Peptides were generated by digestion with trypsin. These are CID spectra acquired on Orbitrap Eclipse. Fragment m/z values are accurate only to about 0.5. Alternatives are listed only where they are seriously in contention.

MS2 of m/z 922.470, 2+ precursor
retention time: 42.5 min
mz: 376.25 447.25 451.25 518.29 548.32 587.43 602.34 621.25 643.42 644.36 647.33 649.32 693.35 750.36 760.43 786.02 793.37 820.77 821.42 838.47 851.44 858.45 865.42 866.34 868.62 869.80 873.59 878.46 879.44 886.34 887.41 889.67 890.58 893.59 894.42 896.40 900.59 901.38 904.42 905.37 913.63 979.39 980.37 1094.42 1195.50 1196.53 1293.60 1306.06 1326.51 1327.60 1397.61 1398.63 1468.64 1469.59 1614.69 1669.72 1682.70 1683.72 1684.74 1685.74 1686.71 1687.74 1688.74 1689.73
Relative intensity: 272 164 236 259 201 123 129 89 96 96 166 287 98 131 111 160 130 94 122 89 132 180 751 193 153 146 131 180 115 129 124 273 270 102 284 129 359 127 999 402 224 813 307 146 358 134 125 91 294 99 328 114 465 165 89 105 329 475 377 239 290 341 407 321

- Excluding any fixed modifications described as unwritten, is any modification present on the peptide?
  Yep: a TMTpro tag on the N-terminus.

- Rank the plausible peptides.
  [+304.2071]-AAAMTDNTNVNYVR
Probability correct: 0.99

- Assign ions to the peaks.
  b1	376.25
b2	447.25
b3	518.29
a4	621.25
b4	649.32
b5	750.36
y7 or b6	865.42
precursor-H2O^2	913.63
y8	979.39
y8+i	980.37
y9	1094.42
y10	1195.50
y10+i	1196.53
b10	1293.60
y11	1326.51
y11+i	1327.60
y12	1397.61
y12+i	1398.63
y13	1468.64
y13+i	1469.59
b13	1669.72

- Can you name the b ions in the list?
  b1, b2, b3, b4, b5, b10 and b13.

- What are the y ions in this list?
  y8, y9, y10, y11, y12 and y13.

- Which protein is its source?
  Carotenoid-cleaving dioxygenase, mitochondrial (BCO2, Q9BYV7), residues 171 to 184.

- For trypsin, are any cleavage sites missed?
  None.